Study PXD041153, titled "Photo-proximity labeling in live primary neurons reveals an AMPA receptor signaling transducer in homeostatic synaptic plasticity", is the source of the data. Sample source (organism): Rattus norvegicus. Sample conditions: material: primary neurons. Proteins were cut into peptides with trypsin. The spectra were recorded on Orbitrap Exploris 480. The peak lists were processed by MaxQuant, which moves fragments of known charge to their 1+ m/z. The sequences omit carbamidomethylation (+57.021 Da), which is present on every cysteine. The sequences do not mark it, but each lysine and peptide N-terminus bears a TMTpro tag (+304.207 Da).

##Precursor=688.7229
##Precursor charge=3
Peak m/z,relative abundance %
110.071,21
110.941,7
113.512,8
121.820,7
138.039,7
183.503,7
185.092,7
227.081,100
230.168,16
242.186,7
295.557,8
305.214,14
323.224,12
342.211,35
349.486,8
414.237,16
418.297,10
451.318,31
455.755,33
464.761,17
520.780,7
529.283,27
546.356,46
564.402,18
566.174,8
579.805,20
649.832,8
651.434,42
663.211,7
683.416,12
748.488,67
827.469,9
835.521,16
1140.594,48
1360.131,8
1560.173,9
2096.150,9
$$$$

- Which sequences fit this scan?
  LQHGSTETASPSIK 99%

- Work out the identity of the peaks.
  748.488 is y4 | 1140.594 is b8-H2O | 546.356 is b2 | 651.434 is y3 | 342.211 is b3^2 | 455.755 is b6-H2O^2 | 451.318 is y1 | 529.283 is b7^2 | 110.071 is imm. H | 579.805 is b8^2 | 564.402 is y2 | 464.761 is b6^2 | 414.237 is b5^2 | 835.521 is y5 | 305.214 is intact tag | 683.416 is b3 | 418.297 is b1 | 827.469 is b5 | 649.832 is b10-H2O^2 | 185.092 is int(SP)

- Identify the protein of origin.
  Neuron navigator 1 (Nav1, D4A5I4), residues 1531 to 1544; it is shared, with other genes numbering 1.

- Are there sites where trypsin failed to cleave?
  Count: 0.